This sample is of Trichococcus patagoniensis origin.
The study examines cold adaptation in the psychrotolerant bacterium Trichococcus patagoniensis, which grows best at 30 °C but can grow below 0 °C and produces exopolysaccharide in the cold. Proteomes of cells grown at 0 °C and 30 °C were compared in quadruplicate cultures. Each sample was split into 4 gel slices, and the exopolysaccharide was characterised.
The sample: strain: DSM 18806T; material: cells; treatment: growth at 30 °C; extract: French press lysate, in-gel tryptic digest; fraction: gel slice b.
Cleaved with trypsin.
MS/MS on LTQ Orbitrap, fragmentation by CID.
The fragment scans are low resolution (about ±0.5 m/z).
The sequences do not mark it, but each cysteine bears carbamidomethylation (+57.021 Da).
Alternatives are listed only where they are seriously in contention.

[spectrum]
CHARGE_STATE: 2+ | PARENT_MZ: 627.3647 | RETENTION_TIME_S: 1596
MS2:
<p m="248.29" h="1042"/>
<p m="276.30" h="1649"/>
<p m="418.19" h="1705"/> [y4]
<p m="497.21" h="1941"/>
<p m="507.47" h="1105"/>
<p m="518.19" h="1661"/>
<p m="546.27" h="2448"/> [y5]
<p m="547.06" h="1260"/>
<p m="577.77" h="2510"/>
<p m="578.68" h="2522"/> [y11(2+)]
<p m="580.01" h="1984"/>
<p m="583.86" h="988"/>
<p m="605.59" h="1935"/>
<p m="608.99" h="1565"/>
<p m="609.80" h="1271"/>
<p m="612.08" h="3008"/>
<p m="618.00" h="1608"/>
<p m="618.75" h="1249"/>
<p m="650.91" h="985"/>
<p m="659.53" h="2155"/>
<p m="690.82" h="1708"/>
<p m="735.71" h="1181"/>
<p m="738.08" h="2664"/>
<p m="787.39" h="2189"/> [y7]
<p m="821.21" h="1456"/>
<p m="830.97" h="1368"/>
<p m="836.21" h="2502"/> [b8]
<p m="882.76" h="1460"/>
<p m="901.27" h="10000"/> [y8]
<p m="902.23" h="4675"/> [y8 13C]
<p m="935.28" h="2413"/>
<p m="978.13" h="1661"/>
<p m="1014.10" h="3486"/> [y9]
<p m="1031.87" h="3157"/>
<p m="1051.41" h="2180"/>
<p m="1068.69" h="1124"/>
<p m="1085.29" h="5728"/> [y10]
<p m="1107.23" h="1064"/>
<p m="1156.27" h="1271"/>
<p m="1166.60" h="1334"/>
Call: PAAINQLQTLGK, probability 0.99
Modifications: none
Matched intensity: 40%
Cleavages seen: 7 of 11
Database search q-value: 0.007
Source protein: Signal recognition particle protein (ffh, A0A2T5IAF9)
Organism: Trichococcus patagoniensis
Precursor neutral mass: 1252.715 Da